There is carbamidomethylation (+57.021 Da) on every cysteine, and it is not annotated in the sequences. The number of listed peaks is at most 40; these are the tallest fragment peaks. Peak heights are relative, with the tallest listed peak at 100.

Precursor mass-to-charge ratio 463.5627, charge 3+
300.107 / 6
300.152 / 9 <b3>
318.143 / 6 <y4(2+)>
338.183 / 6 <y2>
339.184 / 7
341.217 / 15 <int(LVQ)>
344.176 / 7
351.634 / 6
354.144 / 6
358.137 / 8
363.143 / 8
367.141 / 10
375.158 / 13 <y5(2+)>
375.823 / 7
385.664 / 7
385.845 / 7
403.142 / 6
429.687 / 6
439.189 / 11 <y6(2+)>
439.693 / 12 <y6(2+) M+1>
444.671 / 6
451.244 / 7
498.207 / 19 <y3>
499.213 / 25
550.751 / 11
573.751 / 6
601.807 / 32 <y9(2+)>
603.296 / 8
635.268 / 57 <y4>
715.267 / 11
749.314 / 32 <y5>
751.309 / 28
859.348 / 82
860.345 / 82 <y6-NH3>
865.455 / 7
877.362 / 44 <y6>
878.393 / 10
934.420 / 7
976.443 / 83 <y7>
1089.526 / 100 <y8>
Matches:
1. GEILVQNHCYR (confidence 0.99)
Mods: only the fixed ones; Elemental formula: C59H93N19O18S; Error: -0.3 ppm; Matched intensity: 64%; Bonds covered: 8 of 10

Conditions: organism=Caulobacter vibrioides NA1000. Conditions of this sample: strain: NA1000; medium: PYE. Enzyme: trypsin. The data come from timsTOF Pro.